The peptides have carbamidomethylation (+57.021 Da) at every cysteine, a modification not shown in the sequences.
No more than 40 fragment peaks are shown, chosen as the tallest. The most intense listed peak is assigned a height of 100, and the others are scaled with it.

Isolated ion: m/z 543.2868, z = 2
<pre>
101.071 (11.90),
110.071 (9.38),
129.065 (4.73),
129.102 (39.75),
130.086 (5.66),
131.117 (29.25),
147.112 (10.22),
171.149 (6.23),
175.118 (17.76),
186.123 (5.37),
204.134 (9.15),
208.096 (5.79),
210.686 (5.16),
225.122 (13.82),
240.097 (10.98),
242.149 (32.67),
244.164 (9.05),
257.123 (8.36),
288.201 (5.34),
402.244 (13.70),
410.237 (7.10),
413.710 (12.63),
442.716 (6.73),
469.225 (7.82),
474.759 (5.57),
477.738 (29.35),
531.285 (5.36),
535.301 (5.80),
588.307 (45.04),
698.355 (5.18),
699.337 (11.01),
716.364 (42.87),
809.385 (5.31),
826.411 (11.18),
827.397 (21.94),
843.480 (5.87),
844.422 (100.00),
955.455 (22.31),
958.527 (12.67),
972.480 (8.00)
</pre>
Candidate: IQQQGENLR
Conf.: 0.99
Modified residues: none
Chemical formula: C44H76N16O16
Mass error: -3.2 ppm
Matched intensity: 67%
Protein: Alpha-actinin-1-like (LOC116297027, A0A6P8HXB0)
Position in protein: 634-642
Termini: one end was not made by the enzyme
Marked peaks:
| m/z | ion |
|---|---|
| 175.118 | y1 |
| 288.201 | y2 |
| 402.244 | y3 |
| 531.285 | y4 |
| 588.307 | y5 |
| 716.364 | y6 |
| 844.422 | y7 |
| 972.480 | y8 |
| 242.149 | b2 |
| 698.355 | y6-H2O |
| 699.337 | y6-NH3 |
| 826.411 | y7-H2O |
| 827.397 | y7-NH3 |
| 413.710 | y7-H2O++ |
| 955.455 | y8-NH3 |
| 477.738 | y8-H2O++ |
| 225.122 | b2-NH3 |
| 257.123 | int. QQ |
| 101.071 | immonium Q |

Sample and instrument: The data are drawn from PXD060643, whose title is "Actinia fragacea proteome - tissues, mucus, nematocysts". The sample material stems from Actinia fragacea. Sample conditions: extract: SDT buffer protein extract, trypsin digest. Protease: trypsin. Acquisition: HCD on Q Exactive HF.